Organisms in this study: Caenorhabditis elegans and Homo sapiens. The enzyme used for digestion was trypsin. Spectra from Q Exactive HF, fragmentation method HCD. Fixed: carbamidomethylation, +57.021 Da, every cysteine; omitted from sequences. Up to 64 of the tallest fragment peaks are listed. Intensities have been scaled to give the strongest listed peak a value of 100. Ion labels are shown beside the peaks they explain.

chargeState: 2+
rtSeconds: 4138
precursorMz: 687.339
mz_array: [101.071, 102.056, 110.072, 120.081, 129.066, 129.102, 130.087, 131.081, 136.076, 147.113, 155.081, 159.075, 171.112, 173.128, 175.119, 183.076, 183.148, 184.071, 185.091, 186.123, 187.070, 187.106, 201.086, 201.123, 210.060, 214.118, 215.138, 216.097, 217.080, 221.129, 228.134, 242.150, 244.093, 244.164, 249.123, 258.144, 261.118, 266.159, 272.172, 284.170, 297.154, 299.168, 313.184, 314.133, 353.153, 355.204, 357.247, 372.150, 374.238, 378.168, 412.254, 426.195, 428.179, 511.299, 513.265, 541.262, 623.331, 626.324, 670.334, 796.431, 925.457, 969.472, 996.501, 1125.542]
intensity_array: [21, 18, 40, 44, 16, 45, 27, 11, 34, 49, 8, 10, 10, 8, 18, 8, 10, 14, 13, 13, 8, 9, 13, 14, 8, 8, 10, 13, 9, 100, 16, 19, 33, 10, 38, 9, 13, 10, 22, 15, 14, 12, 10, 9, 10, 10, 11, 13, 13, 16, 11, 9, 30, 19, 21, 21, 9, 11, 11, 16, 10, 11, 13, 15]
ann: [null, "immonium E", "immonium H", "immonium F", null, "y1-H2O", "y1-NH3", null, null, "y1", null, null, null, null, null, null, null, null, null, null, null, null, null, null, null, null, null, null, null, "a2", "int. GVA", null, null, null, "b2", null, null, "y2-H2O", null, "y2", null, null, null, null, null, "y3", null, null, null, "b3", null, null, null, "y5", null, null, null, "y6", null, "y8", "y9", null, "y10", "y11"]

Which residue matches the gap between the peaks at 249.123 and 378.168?
The step is 129.045; glutamate (E) has residue mass 129.043 and matches it.

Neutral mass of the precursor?
1372.663 Da, which is the difference m/z − 1.00728 multiplied by 2.

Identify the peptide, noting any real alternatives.
TFEAEGLDGVAHK (99%)

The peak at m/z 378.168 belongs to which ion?
m/z 378.168 is labelled b3, which refers to the first 3 residues (TFE), charge 1+.

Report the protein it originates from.
Fatty acid-binding protein homolog 3 (lbp-3, Q20222, Caenorhabditis elegans), residues 95 to 107.

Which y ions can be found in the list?
y1, y2, y3, y5, y6, y8, y9, y10 and y11.

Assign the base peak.
m/z 221.129: a2, the first 2 residues (TF), charge 1+, minus CO.